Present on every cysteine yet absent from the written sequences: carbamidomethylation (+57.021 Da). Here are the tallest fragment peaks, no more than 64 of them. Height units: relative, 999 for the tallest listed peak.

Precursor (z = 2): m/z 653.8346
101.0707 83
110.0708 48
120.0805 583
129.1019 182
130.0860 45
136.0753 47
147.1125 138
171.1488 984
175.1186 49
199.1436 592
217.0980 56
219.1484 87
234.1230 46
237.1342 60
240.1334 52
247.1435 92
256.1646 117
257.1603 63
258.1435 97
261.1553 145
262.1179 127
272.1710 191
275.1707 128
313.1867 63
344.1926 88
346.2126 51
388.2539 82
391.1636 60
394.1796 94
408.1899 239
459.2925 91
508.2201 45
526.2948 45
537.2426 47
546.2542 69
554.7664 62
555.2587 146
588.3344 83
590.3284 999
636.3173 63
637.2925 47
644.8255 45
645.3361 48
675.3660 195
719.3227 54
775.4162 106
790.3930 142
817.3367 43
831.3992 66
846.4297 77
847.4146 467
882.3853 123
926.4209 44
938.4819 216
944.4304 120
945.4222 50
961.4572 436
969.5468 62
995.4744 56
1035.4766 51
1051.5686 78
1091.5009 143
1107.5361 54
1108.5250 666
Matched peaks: y1 +K 147.11, y2 +Q 275.17, y3 +I 388.25, y4 +A 459.29, y5 +E 588.33, y6 +S 675.37, y7 +N[Deamidated] 790.39, y8 +G 847.41, y9 +N 961.46, y10 +F 1108.53, y10 2+ 554.77, b2 +VV 199.14, b3 +F 346.21, y1-H2O 129.10, y1-NH3 130.09, y2-H2O 257.16, y2-NH3 258.14, y9-NH3 944.43, y10-NH3 1091.50, y10-NH3 2+ 546.25, a2 171.15, p-H2O 2+ 644.83, internal VF-CO 219.15, internal FN-CO 234.12, internal VF 247.14, internal FN 262.12, internal AIQ 313.19, imm(Q) 101.07, imm(F) 120.08
Peptide matches:
#1 VVFNGN[Deamidated]SEAIQK, confident, 99%
PTMs: deamidation on N6; Chemical formula: C57H91N15O20; Calculated monoisotopic mass: 1305.6565 Da; Precursor error: -1.4 ppm; Backbone bonds with an ion: 10 of 11; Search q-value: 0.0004; Precursor neutral mass: 1305.655 Da; Stretches of unproven order: none

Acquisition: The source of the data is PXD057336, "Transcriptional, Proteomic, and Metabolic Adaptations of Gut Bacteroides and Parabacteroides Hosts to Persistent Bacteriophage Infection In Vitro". The peptides result from digestion with trypsin. Acquisition details: instrument Orbitrap Exploris 480, fragmentation HCD.